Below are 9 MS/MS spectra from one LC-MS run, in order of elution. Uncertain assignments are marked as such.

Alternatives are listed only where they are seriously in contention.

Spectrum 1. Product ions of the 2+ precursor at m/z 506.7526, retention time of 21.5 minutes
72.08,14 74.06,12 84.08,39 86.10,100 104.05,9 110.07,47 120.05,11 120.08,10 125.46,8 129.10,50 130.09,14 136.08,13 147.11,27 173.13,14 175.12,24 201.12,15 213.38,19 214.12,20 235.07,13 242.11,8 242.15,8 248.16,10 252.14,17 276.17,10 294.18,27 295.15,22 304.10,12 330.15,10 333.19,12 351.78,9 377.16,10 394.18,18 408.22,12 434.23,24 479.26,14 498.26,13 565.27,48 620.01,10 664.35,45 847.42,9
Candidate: ISM(ox)VMTGTR isolated at M+1
Estimated probability: 99%
PTMs: oxidation on M3; Order not fixed by the main ion series: I1-S2
Peaks accounted for: 72.08: V immonium, 74.06: T immonium, 86.10: L/I immonium, 104.05: M immonium, 173.13: a2, 175.12: y1, 201.12: b2, 235.07: int. SM(ox), 276.17: y2, 330.15: b3-18, 333.19: y3, 434.23: y4, 565.27: y5, 664.35: y6

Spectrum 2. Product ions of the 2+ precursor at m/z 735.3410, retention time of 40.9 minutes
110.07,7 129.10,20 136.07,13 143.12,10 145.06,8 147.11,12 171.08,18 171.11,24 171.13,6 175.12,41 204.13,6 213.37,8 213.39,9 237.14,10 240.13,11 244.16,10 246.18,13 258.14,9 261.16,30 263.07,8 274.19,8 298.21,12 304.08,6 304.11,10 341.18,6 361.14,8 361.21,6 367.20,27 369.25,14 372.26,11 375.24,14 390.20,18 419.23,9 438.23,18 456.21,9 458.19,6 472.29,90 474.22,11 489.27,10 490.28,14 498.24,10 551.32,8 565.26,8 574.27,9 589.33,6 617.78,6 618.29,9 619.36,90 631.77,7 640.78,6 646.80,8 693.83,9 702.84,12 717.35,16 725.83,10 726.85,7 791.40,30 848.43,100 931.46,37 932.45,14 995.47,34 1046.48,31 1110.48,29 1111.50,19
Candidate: LGSTDM(ox)GGDFPTVR isolated at M+1
Estimated probability: 99%
PTMs: oxidation on M6; Order not fixed by the main ion series: L1-G2, G8-D9
Peaks accounted for: 143.12: a2, 145.06: int. GS, 171.11: b2, 175.12: y1, 240.13: b3-18, 258.14: b3, 263.07: int. DM(ox), 274.19: y2, 304.11: int. STD, 341.18: b4-18, 375.24: y3, 456.21: b5-18, 472.29: y4, 474.22: b5, 498.24: y9^2, 619.36: y5, 640.78: y12-18^2, 702.84: precursor-64^2, 717.35: y6-17, 725.83: precursor-18^2, 791.40: y7, 848.43: y8, 931.46: y9-64, 995.47: y9, 1046.48: y10-64, 1110.48: y10

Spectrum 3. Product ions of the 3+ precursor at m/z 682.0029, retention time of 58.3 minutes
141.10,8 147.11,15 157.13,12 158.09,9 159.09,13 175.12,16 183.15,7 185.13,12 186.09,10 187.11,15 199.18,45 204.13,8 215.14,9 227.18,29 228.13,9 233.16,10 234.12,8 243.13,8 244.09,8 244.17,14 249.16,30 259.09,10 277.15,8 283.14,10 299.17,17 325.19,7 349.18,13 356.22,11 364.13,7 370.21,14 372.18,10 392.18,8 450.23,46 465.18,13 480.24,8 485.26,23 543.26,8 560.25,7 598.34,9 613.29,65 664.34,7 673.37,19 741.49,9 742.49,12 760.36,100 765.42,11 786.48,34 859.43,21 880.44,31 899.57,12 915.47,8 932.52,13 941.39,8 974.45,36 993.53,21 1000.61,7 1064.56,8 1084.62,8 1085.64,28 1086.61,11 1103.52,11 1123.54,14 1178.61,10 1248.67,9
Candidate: LLEEINDNQDVFYTSSR isolated at M+1
Estimated probability: 80%
Peaks accounted for: 158.09: y1-17, 175.12: y1, 199.18: a2, 215.14: int. LE-28, 227.18: b2, 228.13: int. IN, 243.13: int. LE, 244.09: int. QD, 259.09: int. EE, 349.18: y3, 356.22: b3, 372.18: int. LEE, 450.23: y4, 485.26: b4, 598.34: b5, 613.29: y5, 760.36: y6, 859.43: y7, 974.45: y8

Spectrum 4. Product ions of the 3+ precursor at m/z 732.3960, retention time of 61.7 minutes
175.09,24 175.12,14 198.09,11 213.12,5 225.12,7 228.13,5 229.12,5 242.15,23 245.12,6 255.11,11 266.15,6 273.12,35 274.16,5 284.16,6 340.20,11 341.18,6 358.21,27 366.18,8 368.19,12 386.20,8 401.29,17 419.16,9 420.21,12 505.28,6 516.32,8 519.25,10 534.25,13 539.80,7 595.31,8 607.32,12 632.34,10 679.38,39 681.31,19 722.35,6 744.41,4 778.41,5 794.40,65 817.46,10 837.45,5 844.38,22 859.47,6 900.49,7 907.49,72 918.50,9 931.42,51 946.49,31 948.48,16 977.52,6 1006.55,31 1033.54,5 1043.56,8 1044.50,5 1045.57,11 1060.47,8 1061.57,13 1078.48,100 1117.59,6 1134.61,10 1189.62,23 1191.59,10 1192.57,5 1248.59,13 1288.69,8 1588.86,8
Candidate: IQVEHPITE(me)QVIDYDLIR
Estimated probability: 90%
PTMs: methylation on E9; Order not fixed by the main ion series: I1-Q2, V3-H5, P6-I7
Peaks accounted for: 175.12: y1, 225.12: b2-17, 228.13: int. QV, 229.12: int. VE, 242.15: b2, 366.18: int. VEH, 401.29: y3, 516.32: y4, 595.31: b10^2, 607.32: b5, 679.38: y5, 794.40: y6, 817.46: b7, 900.49: b8-18, 907.49: y7, 918.50: b8, 977.52: y16^2, 1006.55: y8, 1043.56: b9-18, 1061.57: b9, 1117.59: y9-17, 1134.61: y9, 1189.62: b10, 1288.69: b11, 1588.86: y13

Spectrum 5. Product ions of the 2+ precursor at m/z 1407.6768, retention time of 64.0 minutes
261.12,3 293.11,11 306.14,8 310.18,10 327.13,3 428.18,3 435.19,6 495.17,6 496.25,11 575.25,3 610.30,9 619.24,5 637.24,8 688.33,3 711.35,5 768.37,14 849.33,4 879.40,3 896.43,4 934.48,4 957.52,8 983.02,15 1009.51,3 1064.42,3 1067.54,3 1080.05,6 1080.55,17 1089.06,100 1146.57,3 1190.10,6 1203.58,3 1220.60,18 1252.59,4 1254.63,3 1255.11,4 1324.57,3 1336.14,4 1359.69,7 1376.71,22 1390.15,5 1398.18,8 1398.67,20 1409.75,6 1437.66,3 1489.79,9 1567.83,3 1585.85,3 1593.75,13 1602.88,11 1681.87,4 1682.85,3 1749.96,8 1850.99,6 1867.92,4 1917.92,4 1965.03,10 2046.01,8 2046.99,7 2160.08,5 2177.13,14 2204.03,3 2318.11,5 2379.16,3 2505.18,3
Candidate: AAYESDPDNTFLIRPNLQGTNWYK isolated at M+1
Estimated probability: 99%
PTMs: none; Order not fixed by the main ion series: P7-D8, P15-N16, Y23-K24
Peaks accounted for: 293.11: int. YE, 306.14: b3, 310.18: y2, 327.13: int. PDN, 428.18: int. PDNT, 435.19: b4, 495.17: int. YESD, 496.25: y3, 575.25: int. PDNTF, 610.30: y4, 619.24: b6-18, 637.24: b6, 688.33: int. PDNTFL, 711.35: y5, 768.37: y6, 849.33: b8, 879.40: y7-17, 896.43: y7, 983.02: y16^2, 1009.51: y8, 1064.42: b10, 1080.05: y18-18^2, 1080.55: y18-17^2, 1089.06: y18^2, 1146.57: y19^2, 1190.10: y20^2, 1203.58: y10-17, 1220.60: y10, 1252.59: b22^2, 1254.63: y21^2, 1324.57: b12, 1336.14: y22^2, 1359.69: y11-17, 1376.71: y11, 1398.18: precursor-18^2, 1398.67: precursor-17^2, 1437.66: b13, 1489.79: y12, 1585.85: y13-17, 1593.75: b14, 1602.88: y13, 1749.96: y14, 1850.99: y15, 1917.92: b17, 1965.03: y16, 2046.01: b18, 2160.08: y18-17, 2177.13: y18, 2204.03: b20, 2318.11: b21, 2379.16: y20

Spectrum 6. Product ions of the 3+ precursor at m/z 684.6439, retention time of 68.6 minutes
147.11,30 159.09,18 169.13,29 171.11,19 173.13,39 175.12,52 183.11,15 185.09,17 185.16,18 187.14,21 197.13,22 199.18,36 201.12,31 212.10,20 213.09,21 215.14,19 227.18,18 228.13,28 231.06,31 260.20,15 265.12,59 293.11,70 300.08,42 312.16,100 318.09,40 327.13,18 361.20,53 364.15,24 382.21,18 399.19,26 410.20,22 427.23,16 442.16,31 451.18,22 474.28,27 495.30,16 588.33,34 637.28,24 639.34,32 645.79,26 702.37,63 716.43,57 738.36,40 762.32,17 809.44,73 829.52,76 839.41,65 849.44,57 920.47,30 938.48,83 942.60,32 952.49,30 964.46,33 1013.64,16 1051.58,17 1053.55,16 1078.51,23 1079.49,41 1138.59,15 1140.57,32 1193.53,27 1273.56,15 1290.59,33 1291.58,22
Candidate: YEASPVDPNN(deam)DFNNLWR
Estimated probability: 60%
Alternative assignments: YEASPVDPN(deam)NDFNNLWR 35%
Protein match: RagB/SusD family nutrient uptake outer membrane protein (V1I91_14015, A0ABU7IW30); Protein positions: 100-116
Peaks accounted for (first sequence): 159.09: W immonium, 175.12: y1, 265.12: a2, 293.11: b2, 312.16: int. PVD, 327.13: int. DPN, 361.20: y2, 364.15: b3, 399.19: int. SPVD, 442.16: int. DPNN(deam), 451.18: b4, 474.28: y3, 588.33: y4, 637.28: y10-17^2, 645.79: y10^2, 702.37: y5, 762.32: b7, 849.44: y6, 964.46: y7, 1079.49: y8, 1193.53: y9, 1273.56: y10-17, 1290.59: y10

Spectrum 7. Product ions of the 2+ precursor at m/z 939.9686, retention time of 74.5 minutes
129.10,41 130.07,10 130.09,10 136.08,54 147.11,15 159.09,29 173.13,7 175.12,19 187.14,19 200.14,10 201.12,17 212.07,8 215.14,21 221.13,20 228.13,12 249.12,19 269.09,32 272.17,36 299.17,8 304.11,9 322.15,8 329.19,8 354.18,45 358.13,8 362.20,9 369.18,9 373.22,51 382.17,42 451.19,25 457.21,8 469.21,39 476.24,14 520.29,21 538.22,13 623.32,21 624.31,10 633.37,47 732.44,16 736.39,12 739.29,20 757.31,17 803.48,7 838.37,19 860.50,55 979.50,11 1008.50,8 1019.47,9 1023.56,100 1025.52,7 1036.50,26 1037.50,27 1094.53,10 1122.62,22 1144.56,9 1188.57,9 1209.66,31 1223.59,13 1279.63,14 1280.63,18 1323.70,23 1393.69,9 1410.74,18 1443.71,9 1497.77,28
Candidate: GN(-nh3)GGISSNSVYGAVLFTPR
Estimated probability: 70%
Peaks accounted for: 136.08: Y immonium, 173.13: int. IS-28, 175.12: y1, 201.12: int. IS, 212.07: b3, 221.13: int. FT-28, 228.13: int. GGI, 249.12: int. FT, 269.09: b4, 272.17: y2, 354.18: a5, 373.22: y3, 382.17: b5, 451.19: b6-18, 469.21: b6, 520.29: y4, 538.22: b7-18, 633.37: y5, 732.44: y6, 739.29: b9-18, 757.31: b9, 803.48: y7, 838.37: b10-18, 860.50: y8, 1023.56: y9, 1122.62: y10, 1209.66: y11, 1323.70: y12, 1393.69: y13-17, 1410.74: y13, 1497.77: y14

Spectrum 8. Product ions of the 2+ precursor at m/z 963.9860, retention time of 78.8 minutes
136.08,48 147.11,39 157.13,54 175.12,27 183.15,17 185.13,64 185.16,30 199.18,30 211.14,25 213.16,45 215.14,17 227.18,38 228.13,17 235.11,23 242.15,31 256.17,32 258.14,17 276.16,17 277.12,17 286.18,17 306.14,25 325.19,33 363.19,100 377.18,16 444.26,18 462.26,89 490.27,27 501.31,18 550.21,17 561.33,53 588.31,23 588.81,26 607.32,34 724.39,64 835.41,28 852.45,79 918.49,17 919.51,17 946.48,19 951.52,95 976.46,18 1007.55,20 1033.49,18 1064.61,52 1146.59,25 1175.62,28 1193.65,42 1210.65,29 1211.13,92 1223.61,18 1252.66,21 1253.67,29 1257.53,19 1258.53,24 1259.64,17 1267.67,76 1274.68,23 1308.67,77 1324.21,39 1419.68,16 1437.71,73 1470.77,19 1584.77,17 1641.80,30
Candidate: unknown

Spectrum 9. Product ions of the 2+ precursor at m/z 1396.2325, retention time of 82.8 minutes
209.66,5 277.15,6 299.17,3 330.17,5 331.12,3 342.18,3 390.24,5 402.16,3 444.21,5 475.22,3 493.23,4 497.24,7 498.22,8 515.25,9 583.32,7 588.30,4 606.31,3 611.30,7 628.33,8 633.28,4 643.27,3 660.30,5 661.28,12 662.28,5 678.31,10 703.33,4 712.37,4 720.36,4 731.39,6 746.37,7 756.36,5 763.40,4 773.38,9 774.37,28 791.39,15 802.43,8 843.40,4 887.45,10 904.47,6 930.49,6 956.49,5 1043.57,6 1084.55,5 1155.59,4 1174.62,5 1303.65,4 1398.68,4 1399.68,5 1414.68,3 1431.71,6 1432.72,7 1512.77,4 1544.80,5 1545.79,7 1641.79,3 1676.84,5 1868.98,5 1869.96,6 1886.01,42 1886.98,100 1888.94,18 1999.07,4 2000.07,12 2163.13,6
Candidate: IANSELYIPLMIQ(deam)EMLQANEIEVK isolated at M+1
Estimated probability: 55%
Alternative assignments: IANSELYIPLMIQEMLQANEIEVK isolated at M+2 30%
Peaks accounted for (first sequence): 277.15: int. LY, 299.17: b3, 330.17: int. SEL, 331.12: int. NSE, 342.18: int. PLM, 390.24: int. LYI, 402.16: int. ANSE, 444.21: int. NSEL, 493.23: int. SELY, 497.24: b5-18, 498.22: b5-17, 515.25: b5, 611.30: b6-17, 628.33: b6, 731.39: y6, 763.40: a7, 773.38: y13^2, 774.37: b7-17, 791.39: b7, 802.43: y7, 887.45: b8-17, 904.47: b8, 930.49: y8, 1043.57: y9, 1174.62: y10, 1303.65: y11, 1414.68: y12-18, 1432.72: y12, 1545.79: y13, 1676.84: y14, 1868.98: y16-18, 1869.96: y16-17, 1886.98: y16, 2000.07: y17, 2163.13: y18

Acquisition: Organism(s): Maribacter sp. MAR_2009_72. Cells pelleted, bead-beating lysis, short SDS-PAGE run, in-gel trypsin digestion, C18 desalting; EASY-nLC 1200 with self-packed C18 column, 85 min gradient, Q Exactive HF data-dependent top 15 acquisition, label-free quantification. Digestion enzyme: trypsin. The instrument was Q Exactive HF, and the fragmentation method was HCD.